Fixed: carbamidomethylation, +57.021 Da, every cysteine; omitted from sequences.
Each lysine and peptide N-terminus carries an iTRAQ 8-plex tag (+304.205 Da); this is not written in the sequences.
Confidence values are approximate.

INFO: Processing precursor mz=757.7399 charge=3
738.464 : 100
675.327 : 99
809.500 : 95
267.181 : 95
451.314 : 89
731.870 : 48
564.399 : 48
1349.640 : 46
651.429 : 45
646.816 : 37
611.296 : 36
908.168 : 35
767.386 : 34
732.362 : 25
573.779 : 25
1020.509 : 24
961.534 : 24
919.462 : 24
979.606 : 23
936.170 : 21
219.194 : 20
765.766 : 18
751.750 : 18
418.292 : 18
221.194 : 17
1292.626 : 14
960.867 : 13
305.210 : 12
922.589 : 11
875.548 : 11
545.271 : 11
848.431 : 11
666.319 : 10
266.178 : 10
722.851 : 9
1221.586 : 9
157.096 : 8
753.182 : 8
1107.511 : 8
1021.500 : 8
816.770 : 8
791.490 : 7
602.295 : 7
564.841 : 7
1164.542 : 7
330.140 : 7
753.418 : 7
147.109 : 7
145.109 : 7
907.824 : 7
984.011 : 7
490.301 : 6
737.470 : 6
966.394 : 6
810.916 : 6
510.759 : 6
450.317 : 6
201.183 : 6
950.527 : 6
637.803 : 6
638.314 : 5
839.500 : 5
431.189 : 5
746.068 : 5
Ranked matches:
* LGEDEATSGGAGLASSIK (probable, 90%)
Calculated monoisotopic mass: 2270.2215 Da | Precursor mass error: -10.4 ppm | Matched intensity: 44% | Bond coverage: 13 of 17 | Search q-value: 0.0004 | From protein: Cleavage and polyadenylation specificity factor subunit 2 (PTTT1_LOCUS17788, A0A8J9TAX0) | Location: 584-601 | Stretches of unproven order: G2-E5, S8-G9
What each peak is:
whole tag: 305.210
b1: 418.292
y1: 451.314
y7 2+: 490.301
y2: 564.399
y3: 651.429
y4: 738.464
precursor-H2O 3+: 751.750
y5-H2O: 791.490
y5: 809.500
b5: 848.431
b6: 919.462
y6: 922.589
y7: 979.606
b7: 1020.509
b9: 1164.542
b10: 1221.586
b11: 1292.626
b12: 1349.640

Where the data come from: Material from Phaeodactylum tricornutum was analysed. Conditions of this sample: material: cells. Proteolysis was carried out with trypsin. The experiment used LTQ Orbitrap Velos as its mass spectrometer.